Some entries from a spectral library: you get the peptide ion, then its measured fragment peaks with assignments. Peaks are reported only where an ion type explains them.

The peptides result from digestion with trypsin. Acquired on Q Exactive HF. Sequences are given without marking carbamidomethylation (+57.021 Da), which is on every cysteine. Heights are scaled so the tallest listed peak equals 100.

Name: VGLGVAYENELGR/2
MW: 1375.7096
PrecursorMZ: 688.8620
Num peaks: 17
102.055 5 immonium E
112.087 6 immonium R-NH3
129.102 24 a2
136.075 27 immonium Y
157.096 7 b2
158.092 10 y1-NH3
175.118 100 y1
228.134 8 int GLG
270.180 5 b3
299.208 6 a4
327.202 7 b4
345.223 17 y3
588.310 4 y5
717.352 4 y6
880.409 12 y7
951.450 32 y8
1107.540 13 y10
Estimated probability: 99%

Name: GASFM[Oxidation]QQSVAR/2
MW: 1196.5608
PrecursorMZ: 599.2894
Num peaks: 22
101.072 34 a2
120.081 75 immonium F
129.066 26 b2
158.092 14 y1-NH3
175.119 100 y1
198.087 16 b3-H2O
216.098 28 b3
246.156 34 y2
258.145 12 int SVA
345.225 15 y3
418.207 24 y7(2+)
432.257 46 y4
459.744 12 y8-CH4SO(2+)
491.742 11 y8(2+)
560.317 52 y5
567.288 13 precursor-CH4SO(2+)
671.347 23 y6-NH3
688.375 90 y6
771.412 50 y7-CH4SO
835.411 50 y7
918.479 15 y8-CH4SO
1005.519 12 y9-CH4SO
Estimated probability: 99%

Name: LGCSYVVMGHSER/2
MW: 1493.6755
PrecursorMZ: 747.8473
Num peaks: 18
102.055 9 immonium E
112.087 9 immonium R-NH3
133.043 20 immonium C(cam)
136.075 63 immonium Y
158.092 14 y1-NH3
171.112 13 b2
175.119 100 y1
287.134 9 y2-NH3
304.161 44 y2
331.145 8 b3
391.193 9 y3
528.252 9 y4
585.272 25 y5
716.311 37 y6
815.381 51 y7
914.448 33 y8
1077.509 18 y9
1164.546 19 y10
Estimated probability: 99%

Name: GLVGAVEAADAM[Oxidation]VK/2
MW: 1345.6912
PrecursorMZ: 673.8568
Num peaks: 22
102.055 24 immonium E
129.102 100 y1-H2O
130.086 35 y1-NH3
143.118 57 a2
147.112 71 y1
171.112 75 b2
228.133 53 int VGA
246.180 18 y2
272.123 16 int EAA
370.245 33 a5
393.214 17 y3
398.241 24 b5
464.250 25 y4
650.309 19 y6
657.355 25 y7-CH4SO
721.354 37 y7
786.398 31 y8-CH4SO
850.396 43 y8
885.463 27 y9-CH4SO
949.466 29 y9
1013.526 38 y11-CH4SO
1077.509 29 y11
Estimated probability: 99%